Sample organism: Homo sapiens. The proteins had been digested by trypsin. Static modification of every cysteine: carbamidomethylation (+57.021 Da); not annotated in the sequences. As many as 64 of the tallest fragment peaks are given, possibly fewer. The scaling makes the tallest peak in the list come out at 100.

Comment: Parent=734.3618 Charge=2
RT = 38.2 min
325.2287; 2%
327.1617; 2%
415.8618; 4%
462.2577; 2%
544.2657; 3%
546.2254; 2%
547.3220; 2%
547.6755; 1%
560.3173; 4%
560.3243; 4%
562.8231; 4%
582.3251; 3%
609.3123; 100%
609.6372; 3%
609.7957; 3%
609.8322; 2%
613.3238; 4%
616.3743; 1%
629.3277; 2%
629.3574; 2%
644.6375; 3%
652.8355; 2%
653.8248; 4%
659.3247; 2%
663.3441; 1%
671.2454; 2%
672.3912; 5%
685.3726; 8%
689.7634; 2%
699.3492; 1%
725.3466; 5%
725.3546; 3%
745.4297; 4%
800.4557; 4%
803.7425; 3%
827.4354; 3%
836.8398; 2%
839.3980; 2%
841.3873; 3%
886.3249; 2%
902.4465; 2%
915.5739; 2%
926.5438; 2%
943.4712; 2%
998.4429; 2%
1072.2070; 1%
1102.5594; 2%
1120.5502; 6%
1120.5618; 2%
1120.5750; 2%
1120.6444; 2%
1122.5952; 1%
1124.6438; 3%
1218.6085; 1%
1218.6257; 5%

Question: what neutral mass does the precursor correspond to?
1466.709 Da; that is (m/z − 1.00728) times 2.

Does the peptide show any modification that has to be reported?
Yes, the peptide has phosphorylation on S7.

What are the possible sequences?
YSPPAIS[Phospho]PLVSEK - 0.99

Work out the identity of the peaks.
m/z 462.26: y4+
m/z 672.39: y6+
m/z 839.40: y7+
m/z 1120.56: y10+
m/z 609.31: y11++
m/z 652.84: y12++
m/z 629.33: b6+
m/z 1102.56: y10-H2O+
m/z 560.32: y11-H3PO4++
m/z 685.37: parent-H3PO4++
m/z 725.35: parent-H2O++

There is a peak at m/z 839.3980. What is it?
The peak at m/z 839.3980 is y7+: the last 7 residues (SPLVSEK), charge 1+.

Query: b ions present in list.
b6.

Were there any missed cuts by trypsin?
None present.

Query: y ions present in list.
y4, y6, y7, y10, y11 and y12.